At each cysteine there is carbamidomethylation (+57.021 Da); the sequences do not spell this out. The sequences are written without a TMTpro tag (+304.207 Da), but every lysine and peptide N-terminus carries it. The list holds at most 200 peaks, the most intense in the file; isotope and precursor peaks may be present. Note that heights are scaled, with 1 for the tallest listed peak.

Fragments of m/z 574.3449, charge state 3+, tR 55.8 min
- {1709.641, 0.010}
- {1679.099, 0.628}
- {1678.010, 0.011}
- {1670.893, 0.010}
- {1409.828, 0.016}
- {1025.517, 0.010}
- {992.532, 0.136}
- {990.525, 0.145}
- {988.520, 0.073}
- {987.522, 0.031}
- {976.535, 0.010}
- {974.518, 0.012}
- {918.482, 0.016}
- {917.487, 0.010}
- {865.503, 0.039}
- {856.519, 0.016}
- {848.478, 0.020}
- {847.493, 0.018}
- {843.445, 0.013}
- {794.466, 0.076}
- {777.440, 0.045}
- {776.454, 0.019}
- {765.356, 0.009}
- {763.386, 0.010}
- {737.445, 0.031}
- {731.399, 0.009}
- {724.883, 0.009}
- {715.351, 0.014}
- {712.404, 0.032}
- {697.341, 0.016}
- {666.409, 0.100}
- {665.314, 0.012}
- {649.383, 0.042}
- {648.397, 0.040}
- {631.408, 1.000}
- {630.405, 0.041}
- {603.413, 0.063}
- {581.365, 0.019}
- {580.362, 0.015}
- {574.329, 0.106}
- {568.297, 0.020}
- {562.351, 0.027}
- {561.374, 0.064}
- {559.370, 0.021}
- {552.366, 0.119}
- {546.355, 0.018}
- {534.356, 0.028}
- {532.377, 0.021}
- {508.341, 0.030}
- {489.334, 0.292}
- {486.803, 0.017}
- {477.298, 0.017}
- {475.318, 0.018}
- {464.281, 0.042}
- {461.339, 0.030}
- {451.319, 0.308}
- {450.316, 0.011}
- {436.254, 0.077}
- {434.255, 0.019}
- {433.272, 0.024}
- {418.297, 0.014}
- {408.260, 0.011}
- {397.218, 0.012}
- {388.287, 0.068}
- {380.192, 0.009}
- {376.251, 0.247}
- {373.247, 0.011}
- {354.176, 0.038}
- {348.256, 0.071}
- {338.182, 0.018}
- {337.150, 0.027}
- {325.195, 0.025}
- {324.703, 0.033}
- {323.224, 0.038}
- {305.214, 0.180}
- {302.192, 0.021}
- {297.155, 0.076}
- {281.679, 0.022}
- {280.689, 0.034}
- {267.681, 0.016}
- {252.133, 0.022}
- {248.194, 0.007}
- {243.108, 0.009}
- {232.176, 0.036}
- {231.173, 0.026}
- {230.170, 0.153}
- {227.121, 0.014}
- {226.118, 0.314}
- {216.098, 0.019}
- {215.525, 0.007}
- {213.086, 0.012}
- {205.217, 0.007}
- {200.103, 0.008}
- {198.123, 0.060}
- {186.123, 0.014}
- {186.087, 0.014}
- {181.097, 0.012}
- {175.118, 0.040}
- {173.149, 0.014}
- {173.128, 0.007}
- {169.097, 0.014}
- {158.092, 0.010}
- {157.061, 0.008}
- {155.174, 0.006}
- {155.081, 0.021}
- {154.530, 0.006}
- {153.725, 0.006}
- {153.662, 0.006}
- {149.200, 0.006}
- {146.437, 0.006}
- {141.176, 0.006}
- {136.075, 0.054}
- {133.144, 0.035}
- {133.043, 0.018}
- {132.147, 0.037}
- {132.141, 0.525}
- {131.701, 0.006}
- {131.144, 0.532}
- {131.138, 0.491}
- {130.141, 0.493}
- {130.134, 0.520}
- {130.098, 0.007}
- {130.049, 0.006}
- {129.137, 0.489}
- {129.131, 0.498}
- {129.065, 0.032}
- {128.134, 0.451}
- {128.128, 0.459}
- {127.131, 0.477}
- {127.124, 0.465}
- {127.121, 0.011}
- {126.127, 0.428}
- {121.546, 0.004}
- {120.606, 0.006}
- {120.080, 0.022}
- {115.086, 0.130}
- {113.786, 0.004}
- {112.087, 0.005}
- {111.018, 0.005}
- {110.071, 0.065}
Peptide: AIAAPQAGANTK
P(correct): 99%
Calculated monoisotopic mass: 1720.0129 Da
Error: +0.0 ppm
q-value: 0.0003
Protein match: Zinc finger C2HC domain-containing protein 1A (Zc2hc1a, Q8BJH1)
Peak labels:
reporter 126.13
reporter 127.12
reporter 127.12
reporter 127.13
reporter 128.13
reporter 128.13
internal-AG 129.07
reporter 129.13
reporter 129.14
reporter 130.13
reporter 130.14
reporter 131.14
reporter 131.14
reporter 132.14
reporter 132.15
reporter 133.14
internal-AN-CO 158.09
internal-AP 169.10
internal-AN 186.09
internal-PQ-CO 198.12
internal-QA 200.10
internal-NT 216.10
internal-PQ 226.12
internal-PQ iso1 227.12
internal-GAN 243.11
y2-H2O++ 267.68
internal-APQ 297.16
cleaved tag 305.21
y3-H2O++ 324.70
y3-NH3++ 325.20
a1+ 348.26
internal-PQAG 354.18
b1+ 376.25
y1+ 451.32
a2+ 461.34
b2+ 489.33
a3+ 532.38
y2-H2O+ 534.36
y2+ 552.37
a4+ 603.41
b4+ 631.41
y3-H2O+ 648.40
y3-NH3+ 649.38
y3+ 666.41
y4+ 737.45
y5-H2O+ 776.45
y5-NH3+ 777.44
y5+ 794.47
y6-H2O+ 847.49
y6-NH3+ 848.48
b6+ 856.52
y6+ 865.50
y7-NH3+ 976.54

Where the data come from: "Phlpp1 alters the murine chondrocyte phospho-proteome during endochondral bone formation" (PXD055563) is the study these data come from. The sample was taken from Mus musculus. Experimental condition: material: chondrocytes; extract: total protein (unenriched); fraction: 10. The proteins had been digested by trypsin. Which instrument? Orbitrap Fusion Lumos.